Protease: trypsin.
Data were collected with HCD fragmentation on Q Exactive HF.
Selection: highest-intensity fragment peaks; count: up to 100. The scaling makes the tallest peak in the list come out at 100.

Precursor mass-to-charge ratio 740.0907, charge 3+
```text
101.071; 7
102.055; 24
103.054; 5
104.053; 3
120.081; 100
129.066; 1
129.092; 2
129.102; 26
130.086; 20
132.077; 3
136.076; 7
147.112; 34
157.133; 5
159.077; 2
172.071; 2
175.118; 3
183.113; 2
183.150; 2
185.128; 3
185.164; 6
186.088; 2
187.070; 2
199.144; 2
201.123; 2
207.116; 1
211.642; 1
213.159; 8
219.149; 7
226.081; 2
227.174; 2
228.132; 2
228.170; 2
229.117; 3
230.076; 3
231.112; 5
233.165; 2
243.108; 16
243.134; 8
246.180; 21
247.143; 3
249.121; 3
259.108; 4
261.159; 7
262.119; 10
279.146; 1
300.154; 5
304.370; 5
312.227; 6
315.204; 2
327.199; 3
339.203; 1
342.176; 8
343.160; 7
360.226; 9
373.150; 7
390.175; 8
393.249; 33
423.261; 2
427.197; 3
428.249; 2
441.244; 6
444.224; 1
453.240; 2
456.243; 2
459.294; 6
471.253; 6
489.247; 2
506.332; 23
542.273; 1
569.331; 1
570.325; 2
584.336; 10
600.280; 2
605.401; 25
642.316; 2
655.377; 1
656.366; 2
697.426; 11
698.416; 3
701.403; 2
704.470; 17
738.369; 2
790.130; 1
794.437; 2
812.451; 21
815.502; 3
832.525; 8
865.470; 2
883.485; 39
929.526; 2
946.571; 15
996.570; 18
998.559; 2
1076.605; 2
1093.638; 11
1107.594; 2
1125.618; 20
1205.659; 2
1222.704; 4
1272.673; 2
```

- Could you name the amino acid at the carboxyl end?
  Residue: lysine (K).

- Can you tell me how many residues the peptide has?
  19 residues long.

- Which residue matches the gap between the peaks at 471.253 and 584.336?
  gap=113.083; residue=leucine or isoleucine (L/I); residue mass=113.084

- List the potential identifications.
  KLNDLLDALEFNQVVIFVK [secure]

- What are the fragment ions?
  Imm-Q (101.071), Imm-E (102.055), Imm-F (120.081), y1-H2O (129.102), y1-NH3 (130.086), y1 (147.112), int(AL-CO) (157.133), int(DA-CO) (159.077), int(AL) (185.128), int(VI-CO) (185.164), int(DA) (187.070), int(VV) (199.144), int(DL-CO) (201.123), int(VI) (213.159), int(FV-CO) (219.149), int(LL) (227.174), int(LN) (228.132), y2-H2O (228.170), int(DL) (229.117), int(ND) (230.076), int(IF-CO) (233.165), int(NQ) (243.108), int(LE) (243.134), y2 (246.180), int(FV) (247.143), int(IF) (261.159), int(FN) (262.119), int(LDA) (300.154), int(VVI) (312.227), int(QVV) (327.199), b3-NH3 (339.203), int(NQV) (342.176), int(LND) (343.160), int(VIF) (360.226), int(FNQ) (390.175), y3 (393.249), int(NQVV) (441.244), b4-H2O (453.240), int(LNDL) (456.243), int(VVIF) (459.294), b4 (471.253), int(FNQV) (489.247), y4 (506.332), b5 (584.336), y5 (605.401), b6 (697.426), y6 (704.470), b7-H2O (794.437), b7 (812.451), y7-NH3 (815.502), y7 (832.525), b8-H2O (865.470), b8 (883.485), y8 (946.571), b9 (996.570), y9-NH3 (1076.605), y9 (1093.638), b10-H2O (1107.594), b10 (1125.618), y10-NH3 (1205.659), b11 (1272.673)

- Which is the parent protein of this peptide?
  RNA helicase (PCOR1329_LOCUS55452, A0ABN9V7N2, Prorocentrum cordatum), residues 271 to 289 (other genes whose proteins hold it: 1).

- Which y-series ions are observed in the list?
  y1, y2, y3, y4, y5, y6, y7, y8 and y9.

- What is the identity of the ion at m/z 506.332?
  Identity of m/z 506.332: y4 - the last 4 residues (IFVK), charge 1+.

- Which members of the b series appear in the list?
  b4, b5, b6, b7, b8, b9, b10 and b11.